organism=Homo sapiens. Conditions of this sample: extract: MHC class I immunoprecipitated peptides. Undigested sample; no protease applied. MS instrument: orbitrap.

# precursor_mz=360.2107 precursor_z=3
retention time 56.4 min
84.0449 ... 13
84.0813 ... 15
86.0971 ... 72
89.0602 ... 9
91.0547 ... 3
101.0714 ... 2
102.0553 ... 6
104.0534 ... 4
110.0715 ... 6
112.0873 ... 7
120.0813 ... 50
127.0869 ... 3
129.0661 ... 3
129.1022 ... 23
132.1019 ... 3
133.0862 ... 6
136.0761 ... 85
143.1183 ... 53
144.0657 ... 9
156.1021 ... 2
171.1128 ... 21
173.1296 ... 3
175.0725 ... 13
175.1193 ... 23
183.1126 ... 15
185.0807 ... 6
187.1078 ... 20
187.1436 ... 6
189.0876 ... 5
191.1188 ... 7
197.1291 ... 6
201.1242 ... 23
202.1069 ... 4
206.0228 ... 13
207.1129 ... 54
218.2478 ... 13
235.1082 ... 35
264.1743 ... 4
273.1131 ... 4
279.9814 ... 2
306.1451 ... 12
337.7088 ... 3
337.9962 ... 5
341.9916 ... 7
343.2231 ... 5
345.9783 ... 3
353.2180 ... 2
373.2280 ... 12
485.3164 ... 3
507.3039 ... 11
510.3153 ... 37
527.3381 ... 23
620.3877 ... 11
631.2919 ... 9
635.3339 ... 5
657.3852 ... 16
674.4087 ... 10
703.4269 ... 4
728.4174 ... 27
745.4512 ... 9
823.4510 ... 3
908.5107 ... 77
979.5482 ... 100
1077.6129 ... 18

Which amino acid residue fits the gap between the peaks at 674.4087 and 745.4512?
The gap is 71.0425, which matches alanine (A), residue mass 71.0371.

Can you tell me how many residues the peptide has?
Length: 9 residues.

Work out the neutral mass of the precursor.
Take the m/z, subtract 1.00728, multiply what remains by 3, and you get 1077.610 Da.

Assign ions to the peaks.
y1 175.1193
y4 527.3381
y4^2+ 264.1743
y5 674.4087
y5^2+ 337.7088
y6 745.4512
y6^2+ 373.2280
y7 908.5107
y8 979.5482
b2 171.1128
y4-NH3 510.3153
y5-NH3 657.3852
y6-NH3 728.4174
a2 143.1183
int AY-CO 207.1129
int AY 235.1082
int AYA 306.1451
immonium R-NH3 112.0873
immonium F 120.0813
immonium Y 136.0761

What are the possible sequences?
- VAYAFPRVR (99%)